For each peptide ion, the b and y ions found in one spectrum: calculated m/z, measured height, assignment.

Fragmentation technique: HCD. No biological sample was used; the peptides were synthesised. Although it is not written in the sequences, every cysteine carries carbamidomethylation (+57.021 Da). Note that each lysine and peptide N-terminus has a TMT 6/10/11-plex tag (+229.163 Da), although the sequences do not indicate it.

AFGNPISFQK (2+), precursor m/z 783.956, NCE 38
301.21	100	b(1)
376.28	60	y(1)
448.28	35	b(2)
474.79	3	y(6)++
504.33	31	y(2)
505.30	31	b(3)
619.34	76	b(4)
651.40	20	y(3)
716.39	13	b(5)
738.43	41	y(4)
829.48	16	b(6)
851.52	5	y(5)
916.51	10	b(7)
948.57	36	y(6)
1062.61	4	y(7)
1063.58	5	b(8)
1119.64	7	y(8)
1191.64	4	b(9)
1266.70	6	y(9)

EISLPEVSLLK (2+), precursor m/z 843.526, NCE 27
359.21	32	b(1)
376.28	44	y(1)
472.30	34	b(2)
489.36	14	y(2)
507.82	3	y(7)++
559.33	33	b(3)
564.37	1	y(8)++
602.44	8	y(3)
672.41	100	b(4)
689.48	18	y(4)
788.54	12	y(5)
898.51	11	b(6)
917.59	3	y(6)
997.58	9	b(7)
1014.64	92	y(7)
1084.61	4	b(8)
1127.72	8	y(8)
1197.69	4	b(9)
1214.76	16	y(9)
1310.78	7	b(10)
1327.84	8	y(10)

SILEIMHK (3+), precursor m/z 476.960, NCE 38
257.17	56	y(2)++
317.20	10	b(1)
322.69	11	y(3)++
376.28	68	y(1)
379.23	2	y(4)++
430.29	34	b(2)
513.33	63	y(2)
543.37	35	b(3)
644.38	23	y(3)
672.41	100	b(4)
785.50	24	b(5)
886.50	1	y(5)
916.54	6	b(6)

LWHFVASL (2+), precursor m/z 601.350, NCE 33
110.07	2	immonium H
132.10	2	y(1)
219.13	9	y(2)
290.17	2	y(3)
343.25	3	b(1)
407.23	100	b(4)++
456.77	52	b(5)++
492.29	39	b(6)++
529.33	7	b(2)
535.80	9	b(7)++
536.31	6	y(5)
666.39	44	b(3)
813.46	10	b(4)
912.53	5	b(5)
983.57	2	b(6)

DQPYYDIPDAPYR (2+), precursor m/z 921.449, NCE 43
175.12	45	y(1)
338.18	4	y(2)
345.20	100	b(1)
435.24	14	y(3)
473.26	45	b(2)
506.27	79	y(4)
570.31	10	b(3)
621.30	2	y(5)
718.35	6	y(6)
733.37	10	b(4)
831.44	11	y(7)
896.44	3	b(5)
1011.46	19	b(6)

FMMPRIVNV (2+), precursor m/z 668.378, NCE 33
118.09	6	y(1)
232.13	37	y(2)
377.24	67	b(1)
446.74	68	b(5)++
503.28	12	b(6)++
508.28	42	b(2)
552.82	36	b(7)++
609.84	78	b(8)++
639.32	100	b(3)
697.44	44	y(6)
828.48	31	y(7)
959.52	59	y(8)

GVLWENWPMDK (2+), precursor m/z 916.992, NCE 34
287.19	17	b(1)
376.28	98	y(1)
386.26	51	b(2)
491.30	15	y(2)
499.34	58	b(3)
622.34	5	y(3)
685.42	26	b(4)
719.40	100	y(4)
814.47	29	b(5)
905.48	19	y(5)
928.51	39	b(6)
1019.52	16	y(6)
1114.59	23	b(7)
1148.56	10	y(7)
1334.64	8	y(8)
1342.68	1	b(9)
1447.72	5	y(9)
1457.71	7	b(10)

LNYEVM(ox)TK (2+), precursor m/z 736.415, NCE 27
343.25	100	b(1)
376.28	53	y(1)
457.30	53	b(2)
477.32	33	y(2)
620.36	31	b(3)
624.36	27	y(3)
723.43	41	y(4)
749.40	60	b(4)
848.47	30	b(5)
852.47	17	y(5)
995.51	7	b(6)
1015.53	10	y(6)
1096.55	7	b(7)
1129.58	28	y(7)

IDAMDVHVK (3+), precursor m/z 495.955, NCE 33
306.71	72	y(3)++
343.25	4	b(1)
356.24	21	y(4)++
376.28	35	y(1)
413.75	1	y(5)++
458.28	12	b(2)
475.34	87	y(2)
506.26	9	b(7)++
514.79	4	y(7)++
529.32	12	b(3)
612.40	17	y(3)
660.36	7	b(4)
711.47	1	y(4)
775.39	100	b(5)
874.45	35	b(6)

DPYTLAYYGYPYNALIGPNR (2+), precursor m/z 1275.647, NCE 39
175.12	7	y(1)
345.20	100	b(1)
386.21	5	y(3)
442.25	9	b(2)
443.24	16	y(4)
556.32	7	y(5)
605.31	16	b(3)
669.40	4	y(6)
706.36	22	b(4)
740.44	4	y(7)
819.45	17	b(5)
854.48	3	y(8)
890.48	22	b(6)
1017.55	1	y(9)
1053.55	9	b(7)
1114.60	14	y(10)
1216.61	3	b(8)
1273.63	5	b(9)
1277.66	3	y(11)
1334.69	9	y(12)
1436.69	3	b(10)
1497.75	8	y(13)
1660.81	7	y(14)
1731.85	7	y(15)
1844.93	3	y(16)
1945.98	1	y(17)

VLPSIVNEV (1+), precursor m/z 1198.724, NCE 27
329.24	29	b(1)
361.17	1	y(3)
442.32	100	b(2)
460.24	2	y(4)
539.38	4	b(3)
626.41	19	b(4)
739.49	52	b(5)
757.41	44	y(7)
838.56	55	b(6)
870.49	30	y(8)
952.60	20	b(7)
1081.65	36	b(8)

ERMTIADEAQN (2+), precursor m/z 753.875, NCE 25
133.06	4	y(1)
261.12	11	y(2)
332.16	4	y(3)
359.21	3	b(1)
430.75	1	b(5)++
461.20	6	y(4)
466.27	4	b(6)++
523.78	62	b(7)++
576.23	1	y(5)
588.30	23	b(8)++
623.82	19	b(9)++
647.26	2	y(6)
687.85	100	b(10)++
747.40	2	b(4)
860.49	3	b(5)
931.52	3	b(6)
1046.55	5	b(7)
1175.59	4	b(8)
1246.63	8	b(9)